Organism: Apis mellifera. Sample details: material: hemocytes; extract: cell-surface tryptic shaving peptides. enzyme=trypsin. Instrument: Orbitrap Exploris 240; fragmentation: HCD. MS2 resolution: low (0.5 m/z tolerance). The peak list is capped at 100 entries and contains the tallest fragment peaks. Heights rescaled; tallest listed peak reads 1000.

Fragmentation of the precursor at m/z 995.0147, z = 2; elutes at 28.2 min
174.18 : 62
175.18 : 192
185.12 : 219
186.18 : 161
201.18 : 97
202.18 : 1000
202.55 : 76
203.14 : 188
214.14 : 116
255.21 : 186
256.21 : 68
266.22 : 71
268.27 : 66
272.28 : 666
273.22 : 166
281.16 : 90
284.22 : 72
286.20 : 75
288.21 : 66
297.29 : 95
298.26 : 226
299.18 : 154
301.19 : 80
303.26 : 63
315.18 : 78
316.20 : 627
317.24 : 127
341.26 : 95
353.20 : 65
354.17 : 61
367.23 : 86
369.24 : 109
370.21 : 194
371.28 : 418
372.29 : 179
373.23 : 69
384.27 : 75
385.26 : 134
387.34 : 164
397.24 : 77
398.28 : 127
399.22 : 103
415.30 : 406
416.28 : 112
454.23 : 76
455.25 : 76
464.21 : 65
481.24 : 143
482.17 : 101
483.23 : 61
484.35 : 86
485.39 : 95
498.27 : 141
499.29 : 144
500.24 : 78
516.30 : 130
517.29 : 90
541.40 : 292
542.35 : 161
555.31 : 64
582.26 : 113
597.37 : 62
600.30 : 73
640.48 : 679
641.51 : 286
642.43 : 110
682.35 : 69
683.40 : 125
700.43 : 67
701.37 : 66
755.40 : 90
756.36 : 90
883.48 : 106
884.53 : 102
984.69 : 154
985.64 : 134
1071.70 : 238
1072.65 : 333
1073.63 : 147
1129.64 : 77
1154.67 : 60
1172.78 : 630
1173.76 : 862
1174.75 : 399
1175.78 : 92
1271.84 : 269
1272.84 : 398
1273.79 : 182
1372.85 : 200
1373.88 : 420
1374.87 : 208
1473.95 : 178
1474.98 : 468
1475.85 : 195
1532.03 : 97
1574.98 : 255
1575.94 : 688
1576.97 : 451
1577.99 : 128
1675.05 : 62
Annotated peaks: 174.18 a2; 175.18 y1; 185.12 b2-NH3; 202.18 b2; 255.21 y2-NH3; 272.28 y2; 288.21 a3; 298.26 b3-H2O; 316.20 b3; 371.28 y3; 387.34 a4; 397.24 b4-H2O; 398.28 b4-NH3; 415.30 b4; 416.28 b4 isotope; 484.35 y4; 498.27 b5-H2O; 499.29 b5-NH3; 516.30 b5; 541.40 y5; 600.30 b6-NH3; 640.48 y6; 641.51 y6 isotope; 700.43 b7-H2O; 755.40 y7; 883.48 y8; 984.69 y9; 1071.70 y10; 1154.67 y11-H2O; 1172.78 y11; 1271.84 y12; 1372.85 y13; 1473.95 y14; 1574.98 y15
Peptide candidates:
#1 NSNVTTTVTSTQDVGIVPR: 99%
Explained intensity: 46% | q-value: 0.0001 | Residues the ladder does not order: N1-S2